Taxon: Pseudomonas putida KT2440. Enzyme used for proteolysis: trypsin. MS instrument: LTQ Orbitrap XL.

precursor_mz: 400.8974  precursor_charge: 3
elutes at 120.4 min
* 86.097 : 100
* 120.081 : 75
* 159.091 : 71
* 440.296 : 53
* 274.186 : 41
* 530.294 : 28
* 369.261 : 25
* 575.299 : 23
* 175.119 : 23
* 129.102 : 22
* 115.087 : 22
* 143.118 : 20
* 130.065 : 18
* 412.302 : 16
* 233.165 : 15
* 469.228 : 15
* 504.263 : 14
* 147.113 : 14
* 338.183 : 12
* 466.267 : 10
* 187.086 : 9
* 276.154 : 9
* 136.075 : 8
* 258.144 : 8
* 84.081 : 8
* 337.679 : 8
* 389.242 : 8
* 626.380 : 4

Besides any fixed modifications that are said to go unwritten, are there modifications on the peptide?
Nope.

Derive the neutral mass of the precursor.
The expression (m/z − 1.00728) × 3 evaluates to 1199.670 Da.

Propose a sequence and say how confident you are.
1. RVIAWADIEK, probability 0.99

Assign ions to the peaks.
| m/z | ion |
|---|---|
| 84.081 | immonium K-17 |
| 86.097 | immonium L/I |
| 120.081 | b2-17^2+ |
| 129.102 | y1-18 |
| 147.113 | y1 |
| 159.091 | immonium W |
| 258.144 | y2-18 |
| 276.154 | y2 |
| 369.261 | b3 |
| 389.242 | y3 |
| 412.302 | a4 |
| 440.296 | b4 |
| 504.263 | y4 |
| 575.299 | y5 |
| 626.380 | b5 |